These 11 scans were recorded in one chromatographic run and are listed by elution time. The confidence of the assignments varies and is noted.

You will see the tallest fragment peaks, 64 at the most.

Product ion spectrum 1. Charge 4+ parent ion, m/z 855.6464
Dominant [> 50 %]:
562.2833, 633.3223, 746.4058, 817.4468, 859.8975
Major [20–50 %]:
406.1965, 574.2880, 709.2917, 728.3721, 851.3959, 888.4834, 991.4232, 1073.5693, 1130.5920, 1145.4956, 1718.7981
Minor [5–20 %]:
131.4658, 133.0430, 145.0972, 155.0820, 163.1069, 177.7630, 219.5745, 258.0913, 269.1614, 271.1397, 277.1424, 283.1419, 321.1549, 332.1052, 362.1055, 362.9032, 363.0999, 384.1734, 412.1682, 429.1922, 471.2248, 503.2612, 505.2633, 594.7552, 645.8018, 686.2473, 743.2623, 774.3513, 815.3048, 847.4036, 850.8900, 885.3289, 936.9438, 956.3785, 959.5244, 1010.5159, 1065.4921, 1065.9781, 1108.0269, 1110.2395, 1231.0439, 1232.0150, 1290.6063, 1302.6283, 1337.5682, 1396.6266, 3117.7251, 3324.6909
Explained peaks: none
Best hit: not identified

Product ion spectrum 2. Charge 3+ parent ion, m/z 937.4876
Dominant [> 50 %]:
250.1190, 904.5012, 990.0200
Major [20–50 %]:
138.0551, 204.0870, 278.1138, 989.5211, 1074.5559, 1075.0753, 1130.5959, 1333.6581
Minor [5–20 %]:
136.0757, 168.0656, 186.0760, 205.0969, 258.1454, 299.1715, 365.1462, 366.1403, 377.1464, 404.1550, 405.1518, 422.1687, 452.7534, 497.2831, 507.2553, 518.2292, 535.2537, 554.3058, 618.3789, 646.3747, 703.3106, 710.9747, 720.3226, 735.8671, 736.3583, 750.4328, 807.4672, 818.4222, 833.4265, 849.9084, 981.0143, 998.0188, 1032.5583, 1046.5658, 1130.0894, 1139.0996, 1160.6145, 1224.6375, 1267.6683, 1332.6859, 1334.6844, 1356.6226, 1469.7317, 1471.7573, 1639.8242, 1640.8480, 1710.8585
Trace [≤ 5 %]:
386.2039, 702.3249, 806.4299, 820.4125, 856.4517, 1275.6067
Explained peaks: 497.28: y(5), 554.31: y(6), 750.43: y(8), 904.50: y(10), 452.75: y(10)(2+), 1032.56: y(12), 1160.61: y(13), 1332.69: y(15), 1469.73: y(16), 1639.82: y(18), 820.41: y(18)(2+), 1710.86: y(19), 989.52: y(22)(2+), 1074.56: y(24)(2+), 278.11: b(2), 365.15: b(3), 422.17: b(4), 535.25: b(5), 720.32: b(7), 833.43: b(8), 981.01: y(22)-NH3(2+), 1130.09: y(25)-NH3(2+), 404.16: b(4)-H2O, 702.32: b(7)-H2O, 703.31: b(7)-NH3, 250.12: a(2), 507.26: a(5), 258.15: int(SGL), 299.17: int(GLQ), 386.20: int(SGLQ), 136.08: imm(Y)
Best hit: (+57.02)-GYSGLQGLPGLAGLHGDQGAPGPVGPAGPR - 60%

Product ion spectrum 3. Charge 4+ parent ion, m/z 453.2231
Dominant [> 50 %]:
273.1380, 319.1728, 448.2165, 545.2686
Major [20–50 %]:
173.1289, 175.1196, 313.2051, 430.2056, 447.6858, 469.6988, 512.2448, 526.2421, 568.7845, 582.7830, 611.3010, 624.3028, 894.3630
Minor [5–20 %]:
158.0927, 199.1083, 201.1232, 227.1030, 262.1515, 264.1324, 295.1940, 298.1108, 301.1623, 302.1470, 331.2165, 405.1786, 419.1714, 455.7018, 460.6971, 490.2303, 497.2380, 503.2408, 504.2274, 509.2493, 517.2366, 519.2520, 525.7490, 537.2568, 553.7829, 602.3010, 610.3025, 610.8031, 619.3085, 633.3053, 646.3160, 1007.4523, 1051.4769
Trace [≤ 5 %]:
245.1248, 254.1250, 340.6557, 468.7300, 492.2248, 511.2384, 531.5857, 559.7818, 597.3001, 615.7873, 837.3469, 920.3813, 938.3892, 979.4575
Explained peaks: 175.12: y(1), 262.15: y(2), 319.17: y(3), 448.22: y(4), 545.27: y(5), 273.14: y(5)(2+), 646.32: y(6), 201.12: b(2), 837.35: b(7), 938.39: b(8), 1051.48: b(9), 158.09: y(1)-NH3, 245.12: y(2)-NH3, 301.16: y(3)-H2O, 302.15: y(3)-NH3, 430.21: y(4)-H2O, 264.13: y(5)-H2O(2+), 920.38: b(8)-H2O, 173.13: a(2), 199.11: int(TP), 227.10: int(PE)
Best hit: SLNNQIETLLTPEGSR plus a calcium ion in place of two protons (+37.947 Da), site not determined - 90%

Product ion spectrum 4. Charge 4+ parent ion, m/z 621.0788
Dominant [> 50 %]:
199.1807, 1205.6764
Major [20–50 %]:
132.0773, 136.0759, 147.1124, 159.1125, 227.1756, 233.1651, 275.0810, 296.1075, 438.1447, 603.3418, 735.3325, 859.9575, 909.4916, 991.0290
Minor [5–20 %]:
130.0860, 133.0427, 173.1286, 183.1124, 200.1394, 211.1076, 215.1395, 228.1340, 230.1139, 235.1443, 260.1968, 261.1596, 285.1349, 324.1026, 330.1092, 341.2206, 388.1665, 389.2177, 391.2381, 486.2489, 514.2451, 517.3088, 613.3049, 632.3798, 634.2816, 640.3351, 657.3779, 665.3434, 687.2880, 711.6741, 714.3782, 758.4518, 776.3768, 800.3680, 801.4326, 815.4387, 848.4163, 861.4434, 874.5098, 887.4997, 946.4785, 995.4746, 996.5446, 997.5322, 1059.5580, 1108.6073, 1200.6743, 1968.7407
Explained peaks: 147.11: y(1), 260.20: y(2), 391.24: y(3), 632.38: y(5), 874.51: y(7), 1108.61: y(9), 1205.68: y(10), 603.34: y(10)(2+), 859.96: y(14)(2+), 909.49: y(15)(2+), 991.03: y(16)(2+), 227.18: b(2), 341.22: b(3), 130.09: y(1)-NH3, 199.18: a(2), 200.14: int(LN-CO), 228.13: int(LN), 230.11: int(TQ), 275.08: int(NC(+57.02)), 285.13: int(FH), 296.11: int(C(+57.02)Y-CO), 324.10: int(C(+57.02)Y), 388.17: int(LNC(+57.02)), 438.14: int(NC(+57.02)Y), 514.25: int(TQFH), 133.04: imm(C(cam)), 136.08: imm(Y)
Best hit: ILNC(+57.02)YVTQFHPPHIEIQMLK - 99%

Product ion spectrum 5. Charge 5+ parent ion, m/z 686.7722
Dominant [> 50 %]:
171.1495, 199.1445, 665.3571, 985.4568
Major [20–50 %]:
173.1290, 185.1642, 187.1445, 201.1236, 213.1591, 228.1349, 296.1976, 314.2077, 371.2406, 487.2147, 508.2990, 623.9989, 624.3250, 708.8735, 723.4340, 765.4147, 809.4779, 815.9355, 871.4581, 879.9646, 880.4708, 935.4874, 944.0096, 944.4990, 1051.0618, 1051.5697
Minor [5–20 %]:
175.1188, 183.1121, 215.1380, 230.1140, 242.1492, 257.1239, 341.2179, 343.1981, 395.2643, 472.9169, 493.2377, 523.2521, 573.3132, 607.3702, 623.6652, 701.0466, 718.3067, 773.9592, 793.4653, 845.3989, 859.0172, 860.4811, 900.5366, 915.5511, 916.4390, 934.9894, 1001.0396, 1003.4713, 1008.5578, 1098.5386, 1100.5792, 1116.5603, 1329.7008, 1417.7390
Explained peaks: 175.12: y(1), 371.24: y(3), 508.30: y(4), 607.37: y(5), 793.47: y(7), 1008.56: y(9), 573.31: y(10)(2+), 1329.70: y(12), 665.36: y(12)(2+), 708.87: y(13)(2+), 472.92: y(13)(3+), 765.41: y(14)(2+), 815.94: y(15)(2+), 879.96: y(16)(2+), 944.01: y(17)(2+), 1051.06: y(19)(2+), 701.05: y(19)(3+), 199.14: b(2), 343.20: b(4), 845.40: b(9), 916.44: b(10), 1003.47: b(11), 1116.56: b(12), 871.46: y(16)-NH3(2+), 934.99: y(17)-H2O(2+), 935.49: y(17)-NH3(2+), 985.46: b(11)-H2O, 1098.54: b(12)-H2O, 171.15: a(2), 173.13: int(SI-CO), 183.11: int(SI-H2O), 185.16: int(LV-CO), 187.14: int(TI-CO), 201.12: int(SI), 213.16: int(LV), 215.14: int(TI), 230.11: int(TQ), 242.15: int(IQ), 257.12: int(QQ), 296.20: int(SIL-H2O), 314.21: int(SIL), 880.47: y(16)(2+) iso1, 1051.57: y(19)(2+) iso1
Best hit: VVSGSGTQEASILVTIQQTLSPSHSQSVVHPVR with an M+1 precursor - 98%

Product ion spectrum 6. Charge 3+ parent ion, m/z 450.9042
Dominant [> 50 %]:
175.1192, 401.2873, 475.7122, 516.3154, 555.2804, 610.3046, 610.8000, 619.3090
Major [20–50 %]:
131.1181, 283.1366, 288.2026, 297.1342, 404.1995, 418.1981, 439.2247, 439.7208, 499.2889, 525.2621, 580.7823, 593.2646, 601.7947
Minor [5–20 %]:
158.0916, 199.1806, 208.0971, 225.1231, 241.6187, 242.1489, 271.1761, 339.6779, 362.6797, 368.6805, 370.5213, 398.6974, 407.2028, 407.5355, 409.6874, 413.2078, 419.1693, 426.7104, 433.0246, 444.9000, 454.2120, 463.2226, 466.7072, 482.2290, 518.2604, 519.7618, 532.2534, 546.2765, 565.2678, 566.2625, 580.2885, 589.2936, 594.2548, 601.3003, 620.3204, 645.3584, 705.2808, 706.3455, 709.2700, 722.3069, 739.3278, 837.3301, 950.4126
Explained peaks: 175.12: y(1), 288.20: y(2), 401.29: y(3), 516.32: y(4), 645.36: y(5), 463.22: y(7)(2+), 519.76: y(8)(2+), 555.28: y(9)(2+), 370.52: y(9)(3+), 619.31: y(10)(2+), 413.21: y(10)(3+), 242.15: b(2), 593.26: b(5), 706.35: b(6), 950.41: b(8), 158.09: y(1)-NH3, 271.18: y(2)-NH3, 499.29: y(4)-NH3, 454.21: y(7)-H2O(2+), 546.28: y(9)-H2O(2+), 610.30: y(10)-H2O(2+), 610.80: y(10)-NH3(2+), 225.12: b(2)-NH3, 565.27: a(5), 444.90: parent-H2O(3+)
Best hit: IQAIELEDLLR with a calcium ion in place of two protons (+37.947 Da) (unlocalised) - 90%

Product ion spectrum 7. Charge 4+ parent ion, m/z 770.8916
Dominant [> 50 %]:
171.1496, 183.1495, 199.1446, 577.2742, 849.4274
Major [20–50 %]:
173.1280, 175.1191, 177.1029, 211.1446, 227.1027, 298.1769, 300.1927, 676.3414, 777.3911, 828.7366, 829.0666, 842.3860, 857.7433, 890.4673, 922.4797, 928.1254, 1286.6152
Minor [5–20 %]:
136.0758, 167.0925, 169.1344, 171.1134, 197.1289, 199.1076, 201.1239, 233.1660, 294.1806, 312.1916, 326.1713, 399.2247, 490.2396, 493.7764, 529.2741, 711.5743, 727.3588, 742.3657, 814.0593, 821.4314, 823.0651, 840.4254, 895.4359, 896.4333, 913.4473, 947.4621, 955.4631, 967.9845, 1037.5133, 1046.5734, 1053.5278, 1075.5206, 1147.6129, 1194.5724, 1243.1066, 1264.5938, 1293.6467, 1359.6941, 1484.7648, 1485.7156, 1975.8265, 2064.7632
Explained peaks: 175.12: y(1), 490.24: y(3), 577.27: y(4), 676.34: y(5), 777.39: y(6), 890.47: y(7), 1046.57: y(9), 1147.61: y(10), 1359.69: y(12), 828.74: y(22)(3+), 857.74: y(23)(3+), 895.44: y(24)(3+), 199.14: b(2), 300.19: b(3), 171.15: a(2), 171.11: int(TP-CO), 173.13: int(VT-CO), 183.15: int(PL-CO), 199.11: int(TP), 201.12: int(VT), 211.14: int(PL), 294.18: int(TPL-H2O), 298.18: int(VTP), 312.19: int(TPL), 399.22: int(TPLS), 829.07: y(22)(3+) iso1
Best hit: VVTPLSPPTNLHLEANPDTGVLTVSWER and a calcium ion in place of two protons (+37.947 Da), position not fixed by the fragments - 90%

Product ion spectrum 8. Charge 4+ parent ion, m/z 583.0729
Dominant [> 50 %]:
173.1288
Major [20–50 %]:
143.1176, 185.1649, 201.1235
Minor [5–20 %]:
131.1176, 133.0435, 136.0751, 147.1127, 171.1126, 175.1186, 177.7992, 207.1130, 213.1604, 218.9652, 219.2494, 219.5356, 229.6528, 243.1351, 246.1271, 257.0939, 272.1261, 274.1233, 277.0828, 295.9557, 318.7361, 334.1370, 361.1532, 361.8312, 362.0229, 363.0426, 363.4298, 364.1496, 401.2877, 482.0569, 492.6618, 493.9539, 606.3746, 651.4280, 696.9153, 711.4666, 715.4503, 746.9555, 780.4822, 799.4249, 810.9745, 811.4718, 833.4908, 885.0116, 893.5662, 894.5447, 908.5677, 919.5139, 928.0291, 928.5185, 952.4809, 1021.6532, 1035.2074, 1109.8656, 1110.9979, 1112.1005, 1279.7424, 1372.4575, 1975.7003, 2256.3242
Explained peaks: 175.12: y(1), 401.29: y(3), 651.43: y(5), 780.48: y(6), 908.57: y(7), 1021.65: y(8), 1279.74: y(10), 696.92: y(11)(2+), 810.97: y(13)(2+), 928.03: y(15)(2+), 201.12: b(2), 919.51: y(15)-NH3(2+), 173.13: a(2), 361.15: int(LC(+57.02)S), 364.15: int(SFE), 133.04: imm(C(cam)), 811.47: y(13)(2+) iso1
Best hit: TVLC(+57.02)SFEVLEELKEHLLLR with an M+1 precursor - 99%

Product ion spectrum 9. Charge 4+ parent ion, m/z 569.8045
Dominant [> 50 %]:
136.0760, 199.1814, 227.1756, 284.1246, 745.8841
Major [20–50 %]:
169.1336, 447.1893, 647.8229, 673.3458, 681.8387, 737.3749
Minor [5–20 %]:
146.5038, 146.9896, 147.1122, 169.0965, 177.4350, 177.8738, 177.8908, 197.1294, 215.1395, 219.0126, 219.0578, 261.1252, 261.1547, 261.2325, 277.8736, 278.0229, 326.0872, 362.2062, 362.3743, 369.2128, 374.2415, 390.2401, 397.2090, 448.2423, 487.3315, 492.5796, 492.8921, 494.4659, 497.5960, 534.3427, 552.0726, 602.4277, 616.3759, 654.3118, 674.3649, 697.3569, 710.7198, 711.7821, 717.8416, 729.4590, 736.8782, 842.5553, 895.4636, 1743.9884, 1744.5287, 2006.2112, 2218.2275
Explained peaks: 147.11: y(1), 261.15: y(2), 374.24: y(3), 487.33: y(4), 616.38: y(5), 729.46: y(6), 647.82: y(11)(2+), 697.36: y(12)(2+), 745.88: y(13)(2+), 895.46: y(16)(2+), 227.18: b(2), 390.24: b(3), 673.35: b(6), 736.88: y(13)-H2O(2+), 737.37: y(13)-NH3(2+), 199.18: a(2), 169.10: int(PA), 169.13: int(PV-CO), 197.13: int(PV), 261.13: int(YP), 284.12: int(PAD), 397.21: int(PADI), 447.19: int(YPAD), 136.08: imm(Y)
Best hit: LLYPADIPVGNDQLLELLNK with a calcium ion in place of two protons (+37.947 Da) (unlocalised) - 90%

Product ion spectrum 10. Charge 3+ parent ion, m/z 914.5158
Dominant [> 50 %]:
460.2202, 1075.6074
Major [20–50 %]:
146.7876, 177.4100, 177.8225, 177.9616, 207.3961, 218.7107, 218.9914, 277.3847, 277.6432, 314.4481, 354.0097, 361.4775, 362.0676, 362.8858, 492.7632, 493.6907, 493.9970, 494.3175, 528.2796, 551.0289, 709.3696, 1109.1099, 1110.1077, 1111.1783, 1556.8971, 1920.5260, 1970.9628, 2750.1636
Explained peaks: 709.37: y(6), 1556.90: y(13), 1075.61: y(19)(2+), 460.22: b(5)-H2O
Best hit: GYGTVIPPQASLVFYVLLLDVHNPK with an M+1 precursor - 60%

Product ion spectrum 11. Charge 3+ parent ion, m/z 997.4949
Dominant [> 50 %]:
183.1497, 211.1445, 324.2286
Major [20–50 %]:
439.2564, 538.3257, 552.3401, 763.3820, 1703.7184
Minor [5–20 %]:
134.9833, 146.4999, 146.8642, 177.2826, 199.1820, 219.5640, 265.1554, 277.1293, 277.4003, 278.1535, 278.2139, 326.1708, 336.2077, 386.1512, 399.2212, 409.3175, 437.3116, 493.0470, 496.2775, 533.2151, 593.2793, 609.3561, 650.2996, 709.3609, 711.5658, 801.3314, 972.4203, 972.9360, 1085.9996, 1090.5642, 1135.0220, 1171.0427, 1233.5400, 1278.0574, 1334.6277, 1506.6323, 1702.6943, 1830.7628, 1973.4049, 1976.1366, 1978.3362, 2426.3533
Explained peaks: 265.16: y(2), 593.28: y(5), 650.30: y(6), 763.38: y(7), 1233.54: y(11), 1702.69: y(15), 1830.76: y(17), 211.14: b(2), 324.23: b(3), 437.31: b(4), 552.34: b(5), 183.15: a(2), 409.32: a(4), 326.17: int(PLD), 386.15: int(GPAC(+57.02)), 399.22: int(IDVA), 439.26: int(PIID), 496.28: int(PLDIG), 538.33: int(PIIDV)
Best hit: LPIIDVAPLDIGAPDQEFGLDIGPAC(+57.02)FV with a calcium ion in place of two protons (+37.947 Da); the site is not settled - 40%

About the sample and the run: Sample from Mus musculus. Digest: trypsin. Instrument: Q Exactive (fragmentation by HCD).